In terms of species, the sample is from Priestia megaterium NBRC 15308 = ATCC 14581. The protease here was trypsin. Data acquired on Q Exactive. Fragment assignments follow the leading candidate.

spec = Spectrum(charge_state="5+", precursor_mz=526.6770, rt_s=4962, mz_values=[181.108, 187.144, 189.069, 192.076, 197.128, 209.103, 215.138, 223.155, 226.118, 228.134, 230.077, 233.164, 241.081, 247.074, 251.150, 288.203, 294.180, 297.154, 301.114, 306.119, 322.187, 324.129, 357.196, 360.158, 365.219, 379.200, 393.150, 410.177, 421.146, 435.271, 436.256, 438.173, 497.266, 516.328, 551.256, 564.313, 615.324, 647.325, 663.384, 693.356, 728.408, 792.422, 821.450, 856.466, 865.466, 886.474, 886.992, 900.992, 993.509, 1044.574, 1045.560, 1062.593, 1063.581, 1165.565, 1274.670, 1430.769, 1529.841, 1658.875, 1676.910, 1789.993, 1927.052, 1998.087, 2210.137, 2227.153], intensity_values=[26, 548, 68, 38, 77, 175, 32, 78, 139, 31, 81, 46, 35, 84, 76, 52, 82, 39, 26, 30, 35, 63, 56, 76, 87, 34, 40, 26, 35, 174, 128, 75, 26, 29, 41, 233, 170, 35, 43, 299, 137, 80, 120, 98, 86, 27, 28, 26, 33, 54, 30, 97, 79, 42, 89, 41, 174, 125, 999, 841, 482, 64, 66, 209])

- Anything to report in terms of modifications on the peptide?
  Modifications to report: none.

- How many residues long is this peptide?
  Residue count: 22.

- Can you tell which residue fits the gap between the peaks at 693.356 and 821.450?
  The separation is 128.094, consistent with lysine (K) at residue mass 128.095.

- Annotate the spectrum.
  288.203: y2, 435.271: y3, 564.313: y4, 693.356: y5, 821.450: y6, 1062.593: y8, 1274.670: y10, 1430.769: y11, 1529.841: y12, 1676.910: y13, 1789.993: y14, 1927.052: y15, 1998.087: y16, 2227.153: y18, 189.069: b2, 1044.574: y8-H2O, 1045.560: y8-NH3, 886.992: y14-NH3++, 2210.137: y18-NH3, 181.108: internal AH-CO, 187.144: internal TL-CO, 197.128: internal TL-H2O, 209.103: internal AH, 215.138: internal TL, 223.155: internal HI-CO, 228.134: internal LN, 230.077: internal ND, 251.150: internal HI, 301.114: internal NDA, 322.187: internal AHI, 324.129: internal DAH, 438.173: internal NDAH, 516.328: internal IFVR

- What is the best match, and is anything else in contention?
  GMTLNDAHIFVRPDQIKEEFIR (99%)
Probably mixed in: MDIPQAEENLAAFK [z=3] - 247.074: b2, 294.180: y2, 360.158: b3, 365.219: y3, 436.256: y4, 663.384: y6, 792.422: y7